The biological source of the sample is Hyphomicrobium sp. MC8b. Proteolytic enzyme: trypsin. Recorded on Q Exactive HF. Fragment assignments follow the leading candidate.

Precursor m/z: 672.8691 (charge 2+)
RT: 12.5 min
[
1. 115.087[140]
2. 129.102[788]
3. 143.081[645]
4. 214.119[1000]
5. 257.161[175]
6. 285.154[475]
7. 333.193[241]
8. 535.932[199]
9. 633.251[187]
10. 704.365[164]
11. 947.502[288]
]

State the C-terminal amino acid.
Lysine, i.e. K.

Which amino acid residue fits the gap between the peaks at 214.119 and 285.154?
The separation is 71.035, consistent with alanine (A) at residue mass 71.037.

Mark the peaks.
214.119 b3, 129.102 y1-H2O, 143.081 b2, 285.154 b4, 947.502 y7, 333.193 y2, 257.161 a4, 704.365 y5, 115.087 a2

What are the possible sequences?
AAAAIKDNKEWK
Probability: 99%